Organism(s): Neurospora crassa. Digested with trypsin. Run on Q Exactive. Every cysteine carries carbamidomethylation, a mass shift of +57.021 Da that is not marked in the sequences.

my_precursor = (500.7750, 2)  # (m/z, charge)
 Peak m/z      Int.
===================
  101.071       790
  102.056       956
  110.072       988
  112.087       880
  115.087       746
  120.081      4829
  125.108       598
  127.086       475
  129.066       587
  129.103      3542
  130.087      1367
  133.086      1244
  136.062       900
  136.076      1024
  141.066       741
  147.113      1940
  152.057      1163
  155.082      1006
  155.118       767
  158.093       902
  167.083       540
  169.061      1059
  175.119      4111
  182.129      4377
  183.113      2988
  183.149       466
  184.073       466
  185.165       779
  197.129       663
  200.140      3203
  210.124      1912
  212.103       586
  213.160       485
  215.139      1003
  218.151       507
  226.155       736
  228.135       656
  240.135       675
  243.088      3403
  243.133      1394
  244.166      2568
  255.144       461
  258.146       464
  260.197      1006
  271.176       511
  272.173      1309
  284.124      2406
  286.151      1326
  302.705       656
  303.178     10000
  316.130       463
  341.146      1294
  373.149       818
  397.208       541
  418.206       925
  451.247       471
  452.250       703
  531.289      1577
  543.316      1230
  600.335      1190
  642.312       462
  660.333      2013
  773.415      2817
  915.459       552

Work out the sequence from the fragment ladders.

The precursor at m/z 500.7750 with charge 2+ has a neutral mass of 999.535 Da.

y ladder (C-terminus first), start = water + proton (19.018):
y1 175.119: +156.101 = R
y2 303.178: +128.059 = Q
y3 418.206: +115.028 = D
y4 531.289: +113.083 = L/I
y5 660.333: +129.044 = E
y6 773.415: +113.082 = L/I
MH+ exceeds the last y ion by 227.13, corresponding to a gap (could be A + R, or L/I + N, or Q + V, in either order)

Reading, N- to C-terminus: {227.13}LELDQR (unresolved stretches are given as masses). Mass does not tell L from I, so L stands for either.

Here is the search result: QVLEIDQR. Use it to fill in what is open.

QV weighs 227.127, for the gap of 227.13.
The peptide's calculated mass is 999.535 Da.

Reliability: high
Peak identities:
101.071 → a_1
102.056 → imm. E
112.087 → imm. R-NH3
158.093 → y_1-NH3
175.119 → y_1
200.140 → a_2
210.124 → b_2-H2O
228.135 → b_2
286.151 → y_2-NH3
303.178 → y_2
418.206 → y_3
452.250 → b_4-H2O
531.289 → y_4
660.333 → y_5
773.415 → y_6